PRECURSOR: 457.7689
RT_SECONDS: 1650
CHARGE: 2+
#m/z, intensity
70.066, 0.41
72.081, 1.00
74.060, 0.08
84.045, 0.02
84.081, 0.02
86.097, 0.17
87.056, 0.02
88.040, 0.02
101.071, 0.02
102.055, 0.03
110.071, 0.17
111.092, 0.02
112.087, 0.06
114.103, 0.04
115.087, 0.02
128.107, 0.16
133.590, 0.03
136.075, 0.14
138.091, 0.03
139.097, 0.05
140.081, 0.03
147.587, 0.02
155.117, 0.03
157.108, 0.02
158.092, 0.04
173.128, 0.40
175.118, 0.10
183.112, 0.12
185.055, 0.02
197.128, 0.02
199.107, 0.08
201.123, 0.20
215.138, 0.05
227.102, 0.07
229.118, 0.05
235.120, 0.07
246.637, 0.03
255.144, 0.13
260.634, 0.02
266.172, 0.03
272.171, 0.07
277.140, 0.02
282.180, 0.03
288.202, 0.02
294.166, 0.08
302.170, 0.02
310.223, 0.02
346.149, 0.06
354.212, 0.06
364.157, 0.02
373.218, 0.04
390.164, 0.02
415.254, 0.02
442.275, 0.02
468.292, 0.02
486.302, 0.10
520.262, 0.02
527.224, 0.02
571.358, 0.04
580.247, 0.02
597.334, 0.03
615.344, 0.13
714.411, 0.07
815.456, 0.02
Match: VTVELTPR (prob. 99%)
Mods: none | Formula: C40H71N11O13 | Precursor mass error: -0.0 ppm | Matched intensity: 70% | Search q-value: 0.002 | Protein's organism: Vicugna pacos | Observed mass: 913.523 Da
Assigned peaks: {"175.12": "y1", "272.17": "y2", "373.22": "y3", "486.30": "y4", "615.34": "y5", "714.41": "y6", "815.46": "y7", "201.12": "b2", "157.11": "y1-H2O", "158.09": "y1-NH3", "255.14": "y2-NH3", "468.29": "y4-H2O", "597.33": "y5-H2O", "183.11": "b2-H2O", "282.18": "b3-H2O", "173.13": "a2", "197.13": "int. LT-H2O", "199.11": "int. TP", "215.14": "int. LT", "229.12": "int. VE", "70.07": "imm. P", "72.08": "imm. V", "74.06": "imm. T", "84.05": "imm. E-H2O", "86.10": "imm. L/I", "102.06": "imm. E", "112.09": "imm. R-NH3"}

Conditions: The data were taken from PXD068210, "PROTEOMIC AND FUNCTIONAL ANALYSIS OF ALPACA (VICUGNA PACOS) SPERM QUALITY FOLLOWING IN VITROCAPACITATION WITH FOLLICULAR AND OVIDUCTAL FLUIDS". Sample source (organism): Vicugna pacos. Conditions of this sample: material: follicular fluid; time: preovulatory (7-9 mm follicles). Enzyme: trypsin. Fragmentation was carried out by HCD, with Q Exactive as the instrument.